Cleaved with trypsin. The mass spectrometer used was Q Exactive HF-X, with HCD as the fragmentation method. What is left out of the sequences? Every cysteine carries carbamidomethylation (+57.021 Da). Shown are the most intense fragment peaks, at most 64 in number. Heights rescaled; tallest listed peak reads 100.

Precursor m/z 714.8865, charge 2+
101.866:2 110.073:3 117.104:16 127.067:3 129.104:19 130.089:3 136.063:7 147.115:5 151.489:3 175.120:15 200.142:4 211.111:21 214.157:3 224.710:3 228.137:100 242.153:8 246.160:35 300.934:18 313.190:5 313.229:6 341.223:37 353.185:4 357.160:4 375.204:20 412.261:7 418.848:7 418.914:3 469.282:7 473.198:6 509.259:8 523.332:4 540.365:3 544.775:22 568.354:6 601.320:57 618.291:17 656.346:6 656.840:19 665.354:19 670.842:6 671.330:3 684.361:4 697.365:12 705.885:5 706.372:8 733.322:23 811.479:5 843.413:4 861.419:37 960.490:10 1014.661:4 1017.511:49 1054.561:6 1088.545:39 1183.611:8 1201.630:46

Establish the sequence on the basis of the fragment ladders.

Neutral precursor mass: 1427.758 Da, from m/z 714.8865 at charge 2+.

Series: y; read from: C-terminus; start: water plus a proton (19.018):
y1 175.120: +156.102 = R
y2 246.160: +71.040 = A
y3 375.204: +129.044 = E
y5 618.291: +243.087 = a gap that fits D + Q, or E + N, or G + W (order open)
y6 733.322: +115.031 = D
y7 861.419: +128.097 = K
y8 960.490: +99.071 = V
y9 1017.511: +57.021 = G
y10 1088.545: +71.034 = A
y11 1201.630: +113.085 = L/I
Step from the last y ion to MH+: 227.14 = a gap that fits A + R, or L/I + N, or Q + V (order open)

b series, read from the N-terminus, starting from a proton (1.007):
b2 228.137: +227.130 = a gap that fits A + R, or L/I + N, or Q + V (order open)
b3 341.223: +113.086 = L/I
b4 412.261: +71.038 = A
b5 469.282: +57.021 = G
b6 568.354: +99.072 = V
b8 811.479: +243.125 = a gap that fits D + K, or R + S (order open)
b10 1054.561: +243.082 = a gap that fits D + Q, or E + N, or G + W (order open)
b11 1183.611: +129.050 = E
How far from the last b ion to MH+ minus water? 227.14 = a gap that fits A + R, or K + V, or L/I + N, or Q + V (order open)

Result: <227.130>LAGVKD<243.082>EAR, incomplete where a mass is shown. Each L may be isoleucine.

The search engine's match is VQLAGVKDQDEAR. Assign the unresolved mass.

The gap of 227.130 is VQ, calculated 227.127.
The gap of 243.082 is QD, calculated 243.086.
Its calculated mass is 1427.737 Da, and the precursor gives 1427.758.

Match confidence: 99%
Matched peaks: 175.120 is y1, 200.142 is a2, 211.111 is b2-NH3, 214.157 is int QL-CO, 228.137 is b2, 242.153 is int QL, 246.160 is y2, 313.190 is int QLA, 313.229 is a3, 341.223 is b3, 375.204 is y3, 412.261 is b4, 469.282 is b5, 509.259 is y9²⁺, 544.775 is y10²⁺, 568.354 is b6, 601.320 is y11²⁺, 618.291 is y5, 656.346 is y12-H2O²⁺, 656.840 is y12-NH3²⁺, 665.354 is y12²⁺, 705.885 is precursor-H2O²⁺, 706.372 is precursor-NH3²⁺, 733.322 is y6, 811.479 is b8, 843.413 is y7-H2O, 861.419 is y7, 960.490 is y8, 1017.511 is y9, 1054.561 is b10, 1088.545 is y10, 1183.611 is b11, 1201.630 is y11